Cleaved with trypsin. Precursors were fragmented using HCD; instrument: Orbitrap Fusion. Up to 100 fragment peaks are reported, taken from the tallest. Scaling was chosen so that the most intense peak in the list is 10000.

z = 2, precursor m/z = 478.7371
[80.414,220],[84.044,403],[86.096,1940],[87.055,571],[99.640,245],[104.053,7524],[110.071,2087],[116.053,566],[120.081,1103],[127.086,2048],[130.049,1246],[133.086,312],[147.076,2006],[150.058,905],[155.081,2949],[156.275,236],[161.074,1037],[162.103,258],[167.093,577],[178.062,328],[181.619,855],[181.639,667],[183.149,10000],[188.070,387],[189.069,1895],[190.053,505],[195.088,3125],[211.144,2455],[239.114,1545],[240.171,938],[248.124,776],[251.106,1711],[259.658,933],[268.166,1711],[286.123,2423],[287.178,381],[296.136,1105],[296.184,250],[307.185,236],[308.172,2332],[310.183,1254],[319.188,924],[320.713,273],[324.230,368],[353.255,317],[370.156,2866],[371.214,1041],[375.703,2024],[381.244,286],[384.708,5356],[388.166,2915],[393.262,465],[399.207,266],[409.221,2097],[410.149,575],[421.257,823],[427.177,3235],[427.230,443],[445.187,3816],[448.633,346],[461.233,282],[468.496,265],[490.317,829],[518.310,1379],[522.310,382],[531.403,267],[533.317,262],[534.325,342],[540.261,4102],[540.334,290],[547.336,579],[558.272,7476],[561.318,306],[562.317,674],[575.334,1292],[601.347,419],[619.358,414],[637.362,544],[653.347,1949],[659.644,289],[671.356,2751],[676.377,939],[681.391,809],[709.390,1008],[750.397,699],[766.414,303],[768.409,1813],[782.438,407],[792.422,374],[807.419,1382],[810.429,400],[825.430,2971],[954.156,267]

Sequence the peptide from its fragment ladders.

Precursor (2+) at m/z 478.7371: neutral mass 955.460 Da.

Take water plus a proton (19.018) as the start and read the y series from the C-terminus:
y1 150.058: +131.040 = M
y2 251.106: +101.048 = T
y3 388.166: +137.060 = H
y4 445.187: +57.021 = G
y5 558.272: +113.085 = L/I
y6 671.356: +113.084 = L/I
y7 768.409: +97.053 = P
y8 825.430: +57.021 = G
From the last y ion up to MH+: 131.04 = M

b ladder from the N-terminus, baseline proton = 1.007:
b2 189.069: +188.062 = a gap that could be G + M, or S + T
b3 286.123: +97.054 = P
b4 399.207: +113.084 = L/I
b? 807.419: +408.212 = residues left unassigned
Between the last b ion and the whole peptide (MH+ - H2O): 131.04 = M

Peptide match MGPILGHTM; calc. mass 955.462 Da. Caveat: nothing in these steps tells L from I.

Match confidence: 0.99
Peak assignments: 86.10 is imm. L/I, 104.05 is imm. M, 110.07 is imm. H, 127.09 is int. GP-CO, 150.06 is y1, 155.08 is int. GP, 161.07 is a2, 167.09 is int. GH-CO, 183.15 is int. PI-CO, 189.07 is b2, 195.09 is int. GH, 211.14 is int. PI, 239.11 is int. HT, 251.11 is y2, 268.17 is int. GPI, 286.12 is b3, 296.14 is int. GHT, 308.17 is int. LGH, 324.23 is int. PIL, 370.16 is y3-H2O, 371.21 is a4, 375.70 is y7-H2O^2+, 384.71 is y7^2+, 388.17 is y3, 399.21 is b4, 409.22 is int. LGHT, 421.26 is int. ILGH, 427.18 is y4-H2O, 445.19 is y4, 518.31 is int. PILGH, 540.26 is y5-H2O, 558.27 is y5, 619.36 is int. PILGHT, 653.35 is y6-H2O, 671.36 is y6, 750.40 is y7-H2O, 768.41 is y7, 807.42 is b8, 825.43 is y8